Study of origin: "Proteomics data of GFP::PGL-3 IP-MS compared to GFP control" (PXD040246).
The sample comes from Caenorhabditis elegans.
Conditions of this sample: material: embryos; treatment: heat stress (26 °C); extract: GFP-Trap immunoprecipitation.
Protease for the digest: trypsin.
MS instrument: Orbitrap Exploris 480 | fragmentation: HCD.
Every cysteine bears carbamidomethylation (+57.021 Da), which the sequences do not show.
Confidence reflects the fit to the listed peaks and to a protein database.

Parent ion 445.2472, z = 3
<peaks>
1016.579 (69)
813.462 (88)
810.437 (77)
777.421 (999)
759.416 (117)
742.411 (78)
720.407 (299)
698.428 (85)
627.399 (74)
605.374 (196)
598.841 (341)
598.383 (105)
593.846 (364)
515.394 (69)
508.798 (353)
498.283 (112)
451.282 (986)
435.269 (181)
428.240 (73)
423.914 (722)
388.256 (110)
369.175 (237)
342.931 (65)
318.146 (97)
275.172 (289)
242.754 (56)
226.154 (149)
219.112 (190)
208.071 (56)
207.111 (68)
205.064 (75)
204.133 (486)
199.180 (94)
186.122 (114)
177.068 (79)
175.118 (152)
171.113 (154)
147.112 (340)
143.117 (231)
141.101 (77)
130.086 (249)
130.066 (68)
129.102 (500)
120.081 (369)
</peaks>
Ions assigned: 147.112 y1 | 204.133 y2 | 275.172 y3 | 388.256 y4 | 598.383 y6 | 451.282 y8^2 | 1016.579 y9 | 508.798 y9^2 | 593.846 y11^2 | 205.064 b2 | 318.146 b3 | 129.102 y1-H2O | 130.086 y1-NH3 | 186.122 y2-H2O | 369.175 b4-CH4SO | 177.068 a2 | 423.914 prec-CH4SO^3 | 143.117 internal-GI-CO | 171.113 internal-GI | 120.081 F immonium
Best hit: M[Oxidation]GIDFRPLIAGK (high, 99%)
Calculated mass: 1332.7224 Da | Bond coverage: 9 of 11 | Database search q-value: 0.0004 | Species: Caenorhabditis elegans | Precursor neutral mass: 1332.720 Da